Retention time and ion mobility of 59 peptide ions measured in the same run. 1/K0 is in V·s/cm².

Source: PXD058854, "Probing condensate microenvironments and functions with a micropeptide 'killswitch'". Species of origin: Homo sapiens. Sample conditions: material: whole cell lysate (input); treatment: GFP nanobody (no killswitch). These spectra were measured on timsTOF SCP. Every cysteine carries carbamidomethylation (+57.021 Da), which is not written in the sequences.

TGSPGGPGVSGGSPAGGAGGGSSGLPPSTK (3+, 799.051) RT 21.7 min; 1/K0 = 1.065
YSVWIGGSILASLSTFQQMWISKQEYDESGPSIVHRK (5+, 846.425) RT 63.1 min; 1/K0 = 1.017
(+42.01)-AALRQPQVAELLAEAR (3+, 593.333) RT 48.9 min; 1/K0 = 0.875
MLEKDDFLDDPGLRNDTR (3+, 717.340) RT 32.8 min; 1/K0 = 0.937
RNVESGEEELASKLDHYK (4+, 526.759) RT 27.9 min; 1/K0 = 0.785
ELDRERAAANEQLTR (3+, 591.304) RT 16.0 min; 1/K0 = 0.851
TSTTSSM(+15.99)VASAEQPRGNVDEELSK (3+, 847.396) RT 27.2 min; 1/K0 = 0.960
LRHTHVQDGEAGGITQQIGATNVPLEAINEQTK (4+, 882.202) RT 36.3 min; 1/K0 = 0.958
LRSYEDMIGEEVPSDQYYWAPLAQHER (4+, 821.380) RT 45.4 min; 1/K0 = 0.975
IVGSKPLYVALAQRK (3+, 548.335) RT 29.1 min; 1/K0 = 0.886
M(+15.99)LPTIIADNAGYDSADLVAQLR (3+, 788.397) RT 52.2 min; 1/K0 = 1.036
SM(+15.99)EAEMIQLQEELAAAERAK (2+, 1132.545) RT 44.2 min; 1/K0 = 1.306
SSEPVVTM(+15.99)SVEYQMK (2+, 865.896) RT 29.6 min; 1/K0 = 1.089
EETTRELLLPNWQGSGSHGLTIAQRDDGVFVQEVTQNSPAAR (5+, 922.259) RT 46.6 min; 1/K0 = 1.100
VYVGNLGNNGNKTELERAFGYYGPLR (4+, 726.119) RT 42.2 min; 1/K0 = 0.966
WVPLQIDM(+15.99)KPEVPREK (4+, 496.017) RT 40.0 min; 1/K0 = 0.781
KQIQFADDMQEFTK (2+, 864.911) RT 34.8 min; 1/K0 = 1.117
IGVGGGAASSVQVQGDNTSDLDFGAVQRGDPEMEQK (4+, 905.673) RT 38.1 min; 1/K0 = 1.106
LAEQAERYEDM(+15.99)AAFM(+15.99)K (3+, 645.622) RT 37.6 min; 1/K0 = 0.892
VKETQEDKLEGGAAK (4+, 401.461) RT 11.5 min; 1/K0 = 0.759
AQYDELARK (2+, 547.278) RT 14.7 min; 1/K0 = 0.870
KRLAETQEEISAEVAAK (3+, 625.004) RT 22.0 min; 1/K0 = 0.880
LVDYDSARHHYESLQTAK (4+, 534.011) RT 21.8 min; 1/K0 = 0.833
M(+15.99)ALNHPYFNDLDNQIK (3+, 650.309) RT 33.7 min; 1/K0 = 0.886
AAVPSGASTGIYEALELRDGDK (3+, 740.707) RT 40.5 min; 1/K0 = 0.978
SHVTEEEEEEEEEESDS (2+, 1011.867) RT 13.8 min; 1/K0 = 1.095
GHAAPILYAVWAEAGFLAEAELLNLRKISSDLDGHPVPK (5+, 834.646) RT 64.0 min; 1/K0 = 1.049
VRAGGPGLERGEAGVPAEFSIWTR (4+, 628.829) RT 41.1 min; 1/K0 = 0.958
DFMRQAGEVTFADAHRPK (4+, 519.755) RT 29.3 min; 1/K0 = 0.756
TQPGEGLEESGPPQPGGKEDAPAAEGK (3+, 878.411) RT 21.1 min; 1/K0 = 0.968
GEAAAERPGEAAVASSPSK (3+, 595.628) RT 14.2 min; 1/K0 = 0.884
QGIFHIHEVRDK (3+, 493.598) RT 19.5 min; 1/K0 = 0.775
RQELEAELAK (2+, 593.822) RT 19.0 min; 1/K0 = 0.953
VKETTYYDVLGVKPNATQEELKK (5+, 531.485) RT 31.4 min; 1/K0 = 0.848
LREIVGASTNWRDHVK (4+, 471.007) RT 23.8 min; 1/K0 = 0.764
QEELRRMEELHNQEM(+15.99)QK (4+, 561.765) RT 17.6 min; 1/K0 = 0.851
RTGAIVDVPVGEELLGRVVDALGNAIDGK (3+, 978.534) RT 63.4 min; 1/K0 = 1.094
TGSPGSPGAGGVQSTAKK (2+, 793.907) RT 11.4 min; 1/K0 = 1.031
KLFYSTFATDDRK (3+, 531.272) RT 27.1 min; 1/K0 = 0.829
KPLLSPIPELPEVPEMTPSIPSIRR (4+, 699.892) RT 52.2 min; 1/K0 = 1.005
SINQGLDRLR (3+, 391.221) RT 21.7 min; 1/K0 = 0.714
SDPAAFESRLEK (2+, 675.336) RT 23.8 min; 1/K0 = 0.997
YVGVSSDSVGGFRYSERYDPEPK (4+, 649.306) RT 31.3 min; 1/K0 = 0.929
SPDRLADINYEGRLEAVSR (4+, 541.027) RT 32.6 min; 1/K0 = 0.860
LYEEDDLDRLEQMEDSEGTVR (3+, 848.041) RT 39.5 min; 1/K0 = 0.948
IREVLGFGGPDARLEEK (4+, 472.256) RT 32.2 min; 1/K0 = 0.805
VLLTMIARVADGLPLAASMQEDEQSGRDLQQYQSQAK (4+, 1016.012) RT 58.1 min; 1/K0 = 1.210
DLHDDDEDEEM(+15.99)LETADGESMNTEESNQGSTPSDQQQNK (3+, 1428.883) RT 28.9 min; 1/K0 = 1.158
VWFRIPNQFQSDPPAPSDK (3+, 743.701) RT 42.2 min; 1/K0 = 0.884
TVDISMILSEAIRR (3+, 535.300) RT 53.5 min; 1/K0 = 0.839
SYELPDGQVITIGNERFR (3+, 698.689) RT 41.8 min; 1/K0 = 0.916
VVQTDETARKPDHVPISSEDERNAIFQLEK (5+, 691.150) RT 32.5 min; 1/K0 = 0.965
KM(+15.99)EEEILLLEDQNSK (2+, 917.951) RT 33.3 min; 1/K0 = 1.110
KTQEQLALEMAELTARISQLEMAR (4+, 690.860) RT 58.1 min; 1/K0 = 0.917
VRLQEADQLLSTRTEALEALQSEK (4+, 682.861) RT 43.0 min; 1/K0 = 0.950
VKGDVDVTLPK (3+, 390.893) RT 24.1 min; 1/K0 = 0.731
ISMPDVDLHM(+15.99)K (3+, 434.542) RT 36.9 min; 1/K0 = 0.739
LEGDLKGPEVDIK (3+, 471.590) RT 28.3 min; 1/K0 = 0.810
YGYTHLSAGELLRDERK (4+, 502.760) RT 28.5 min; 1/K0 = 0.784